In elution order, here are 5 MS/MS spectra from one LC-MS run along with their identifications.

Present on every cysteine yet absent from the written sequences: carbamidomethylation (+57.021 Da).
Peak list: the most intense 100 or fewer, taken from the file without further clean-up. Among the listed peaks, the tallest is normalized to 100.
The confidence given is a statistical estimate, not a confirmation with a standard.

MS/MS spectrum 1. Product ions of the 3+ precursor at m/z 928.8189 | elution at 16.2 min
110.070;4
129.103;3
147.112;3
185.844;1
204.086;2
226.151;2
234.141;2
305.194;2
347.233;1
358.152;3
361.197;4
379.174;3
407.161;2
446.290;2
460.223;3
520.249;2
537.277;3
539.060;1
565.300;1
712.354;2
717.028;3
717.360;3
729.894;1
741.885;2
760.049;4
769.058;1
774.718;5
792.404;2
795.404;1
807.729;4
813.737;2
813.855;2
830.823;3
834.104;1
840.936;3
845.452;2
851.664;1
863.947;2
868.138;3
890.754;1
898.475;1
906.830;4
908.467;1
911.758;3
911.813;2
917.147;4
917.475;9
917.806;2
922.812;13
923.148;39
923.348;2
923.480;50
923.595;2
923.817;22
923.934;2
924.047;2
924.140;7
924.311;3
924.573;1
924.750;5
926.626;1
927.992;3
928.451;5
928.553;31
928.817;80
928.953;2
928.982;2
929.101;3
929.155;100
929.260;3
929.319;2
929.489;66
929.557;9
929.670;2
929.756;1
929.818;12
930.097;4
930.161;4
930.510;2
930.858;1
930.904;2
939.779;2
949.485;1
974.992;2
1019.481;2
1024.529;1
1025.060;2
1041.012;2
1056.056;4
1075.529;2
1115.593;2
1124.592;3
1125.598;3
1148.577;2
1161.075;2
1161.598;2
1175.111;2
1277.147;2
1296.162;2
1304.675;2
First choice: QGTHITVVSHSRPVGHCLEAATVLSK [90%]
Elemental formula: C119H198N38O37S
Matched intensity: 38%
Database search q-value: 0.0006
Neutral mass: 2783.435 Da
Order not fixed by the main ion series: Q1-I5, T6-V7, S9-T22
Labelled peaks:
immonium H	110.070
y_1	147.112
b_4-NH3++	204.086
y_2	234.141
y_3	347.233
b_4-NH3	407.161
y_4	446.290
b_5-NH3	520.249
b_5	537.277
b_11-H2O++	565.300
b_14-NH3++	741.885
p-H2O+++	922.812
p-NH3+++	923.148
p-NH3+++ iso1	923.480
p-NH3+++ iso2	923.817
p+++	928.817
y_18++	974.992
y_19++	1024.529
b_20-NH3++	1075.529
y_21-H2O++	1115.593
y_21++	1124.592
b_22-H2O++	1161.075

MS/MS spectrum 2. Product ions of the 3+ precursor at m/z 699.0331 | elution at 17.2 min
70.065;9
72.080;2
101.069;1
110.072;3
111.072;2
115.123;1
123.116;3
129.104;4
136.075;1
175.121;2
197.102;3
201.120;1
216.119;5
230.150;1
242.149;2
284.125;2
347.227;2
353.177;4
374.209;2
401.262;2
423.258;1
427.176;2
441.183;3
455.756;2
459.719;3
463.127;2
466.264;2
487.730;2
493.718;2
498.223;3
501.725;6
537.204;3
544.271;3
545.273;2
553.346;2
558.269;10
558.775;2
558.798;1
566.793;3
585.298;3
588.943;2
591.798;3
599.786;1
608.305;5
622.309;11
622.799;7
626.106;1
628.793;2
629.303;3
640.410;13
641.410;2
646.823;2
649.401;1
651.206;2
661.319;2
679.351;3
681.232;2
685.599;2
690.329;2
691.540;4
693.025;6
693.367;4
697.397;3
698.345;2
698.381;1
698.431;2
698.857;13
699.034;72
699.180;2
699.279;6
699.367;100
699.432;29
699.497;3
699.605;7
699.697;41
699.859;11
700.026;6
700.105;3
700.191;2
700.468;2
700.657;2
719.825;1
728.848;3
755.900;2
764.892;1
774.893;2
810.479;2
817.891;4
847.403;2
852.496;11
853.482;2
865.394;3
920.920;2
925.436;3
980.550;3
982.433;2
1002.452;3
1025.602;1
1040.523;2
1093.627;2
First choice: RYVQACSHLQPDPVVGLR [90%]
Elemental formula: C91H147N29O26S
Matched intensity: 50%
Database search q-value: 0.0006
Neutral mass: 2094.077 Da
Order not fixed by the main ion series: R1-Q4, A5-S7, P11-D12, P13-L17
Labelled peaks:
immonium P	70.065
immonium V	72.080
immonium Q	101.069
immonium H	110.072
immonium Y	136.075
y_1	175.121
b_3-H2O++	201.120
b_8++	501.725
b_9++	558.269
b_9++ iso1	558.775
b_10++	622.309
y_6	640.410
y_6 iso1	641.410
p-H2O+++	693.025
p+++	699.034
p+++ iso1	699.367
b_12-NH3++	719.825
y_14++	774.893
b_14-NH3++	817.891
b_7-H2O	847.403
y_8	852.496
b_7	865.394
y_9	980.550
b_8	1002.452
y_10	1093.627

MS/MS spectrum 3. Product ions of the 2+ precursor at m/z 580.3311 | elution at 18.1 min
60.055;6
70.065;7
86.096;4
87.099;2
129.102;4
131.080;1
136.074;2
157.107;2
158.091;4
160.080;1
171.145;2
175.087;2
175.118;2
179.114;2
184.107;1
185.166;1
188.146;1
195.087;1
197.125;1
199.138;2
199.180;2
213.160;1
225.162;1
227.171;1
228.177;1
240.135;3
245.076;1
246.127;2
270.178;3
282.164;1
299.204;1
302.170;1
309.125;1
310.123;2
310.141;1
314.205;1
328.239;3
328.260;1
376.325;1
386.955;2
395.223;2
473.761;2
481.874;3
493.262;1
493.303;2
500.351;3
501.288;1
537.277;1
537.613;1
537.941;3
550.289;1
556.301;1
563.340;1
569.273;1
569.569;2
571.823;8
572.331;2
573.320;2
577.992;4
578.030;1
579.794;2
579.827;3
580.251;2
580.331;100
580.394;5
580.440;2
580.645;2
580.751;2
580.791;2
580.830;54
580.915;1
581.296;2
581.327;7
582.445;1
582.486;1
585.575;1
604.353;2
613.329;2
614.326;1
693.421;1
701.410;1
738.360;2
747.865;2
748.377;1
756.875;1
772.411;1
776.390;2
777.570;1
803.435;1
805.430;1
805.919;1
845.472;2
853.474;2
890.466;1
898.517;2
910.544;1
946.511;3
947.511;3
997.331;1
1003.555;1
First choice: RISFSPPLSR [99%]
Elemental formula: C52H86N16O14
Matched intensity: 39%
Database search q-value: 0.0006
Neutral mass: 1158.648 Da
Order not fixed by the main ion series: F4-L8
Labelled peaks:
immonium P	70.065
immonium L/I	86.096
y_1-H2O	157.107
y_1-NH3	158.091
y_1	175.118
p-NH3++	571.823
b_5-H2O	573.320
p++	580.331
y_7	803.435
y_8	890.466
b_8	898.517
y_9	1003.555

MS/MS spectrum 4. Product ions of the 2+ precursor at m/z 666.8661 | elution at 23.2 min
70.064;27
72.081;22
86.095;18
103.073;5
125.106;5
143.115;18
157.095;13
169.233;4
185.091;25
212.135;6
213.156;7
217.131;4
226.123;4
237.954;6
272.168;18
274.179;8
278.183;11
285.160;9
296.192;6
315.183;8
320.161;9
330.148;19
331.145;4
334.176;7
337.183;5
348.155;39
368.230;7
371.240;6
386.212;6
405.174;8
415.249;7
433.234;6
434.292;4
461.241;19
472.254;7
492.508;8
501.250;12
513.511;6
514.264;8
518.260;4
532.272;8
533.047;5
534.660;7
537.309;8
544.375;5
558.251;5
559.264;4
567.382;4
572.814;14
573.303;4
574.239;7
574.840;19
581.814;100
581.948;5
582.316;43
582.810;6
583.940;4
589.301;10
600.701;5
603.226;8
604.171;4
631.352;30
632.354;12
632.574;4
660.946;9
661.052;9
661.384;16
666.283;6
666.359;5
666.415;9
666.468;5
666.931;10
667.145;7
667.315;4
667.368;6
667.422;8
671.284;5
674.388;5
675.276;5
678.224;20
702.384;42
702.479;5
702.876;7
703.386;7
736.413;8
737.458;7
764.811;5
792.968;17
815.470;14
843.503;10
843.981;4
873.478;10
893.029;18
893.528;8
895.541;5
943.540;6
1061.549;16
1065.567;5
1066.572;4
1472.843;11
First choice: GIPSYIAPYVPR [99%]
Elemental formula: C64H97N15O16
Matched intensity: 45%
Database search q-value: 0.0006
Neutral mass: 1331.718 Da
Order not fixed by the main ion series: G1-I2, S4-Y5, P8-Y9, P11-R12
Labelled peaks:
immonium P	70.064
immonium V	72.081
immonium L/I	86.095
a_2	143.115
y_2	272.168
b_4-H2O	337.183
int PSY	348.155
y_3	371.240
int IPSY	461.241
b_5	518.260
int PSYIA	532.272
y_10-H2O++	572.814
y_10-NH3++	573.303
y_10++	581.814
y_10++ iso1	582.316
b_6	631.352
b_6 iso1	632.354
a_7	674.388
b_7	702.384
b_7 iso1	703.386
y_7	815.470
b_10	1061.549
y_9	1065.567
y_9 iso1	1066.572

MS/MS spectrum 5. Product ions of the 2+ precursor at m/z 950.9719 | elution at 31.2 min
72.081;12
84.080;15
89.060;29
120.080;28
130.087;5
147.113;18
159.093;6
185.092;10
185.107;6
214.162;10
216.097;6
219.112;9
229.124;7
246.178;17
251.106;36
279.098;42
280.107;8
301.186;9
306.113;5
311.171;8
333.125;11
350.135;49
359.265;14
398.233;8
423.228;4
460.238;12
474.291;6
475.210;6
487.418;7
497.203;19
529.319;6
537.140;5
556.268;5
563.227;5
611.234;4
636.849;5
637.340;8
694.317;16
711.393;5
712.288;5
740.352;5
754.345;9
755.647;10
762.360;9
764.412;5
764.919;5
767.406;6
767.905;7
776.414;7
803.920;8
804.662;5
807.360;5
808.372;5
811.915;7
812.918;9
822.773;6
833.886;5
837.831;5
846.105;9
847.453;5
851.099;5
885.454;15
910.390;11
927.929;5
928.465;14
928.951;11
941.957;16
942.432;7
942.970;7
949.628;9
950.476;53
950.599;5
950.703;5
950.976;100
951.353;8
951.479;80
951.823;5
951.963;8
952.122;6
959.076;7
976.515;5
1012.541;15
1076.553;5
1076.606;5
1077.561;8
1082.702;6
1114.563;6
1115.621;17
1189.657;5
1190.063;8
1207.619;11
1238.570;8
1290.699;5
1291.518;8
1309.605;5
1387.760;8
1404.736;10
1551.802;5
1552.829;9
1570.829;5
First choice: DYAFNTLTQLEMDLVK [99%]
Elemental formula: C85H133N19O28S
Matched intensity: 47%
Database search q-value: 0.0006
Neutral mass: 1899.929 Da
Order not fixed by the main ion series: D1-Y2, T8-Q9, L10-M12
Labelled peaks:
immonium V	72.081
immonium K-NH3	84.080
immonium F	120.080
y_1-NH3	130.087
y_1	147.113
y_2	246.178
a_2	251.106
b_2	279.098
b_3	350.135
y_3	359.265
y_4	474.291
b_4	497.203
b_5	611.234
y_11-H2O++	636.849
y_11-NH3++	637.340
b_6	712.288
y_13-H2O++	767.406
y_13-NH3++	767.905
y_13++	776.414
b_7-H2O	807.360
y_14++	811.915
y_7	847.453
p-H2O++	941.957
p++	950.976
p++ iso1	951.479
y_9	1076.553
y_10	1189.657
y_11	1290.699
y_12	1404.736
y_13	1551.802

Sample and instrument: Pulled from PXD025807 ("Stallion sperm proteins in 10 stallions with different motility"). The sample analysed here came from Equus caballus. Recorded for this sample: material: spermatozoa; method: reversed-phase UHPLC, positive ESI, Q-TOF, auto MS/MS, label-free. The digest was prepared with trypsin. Note that fragmentation was by CID.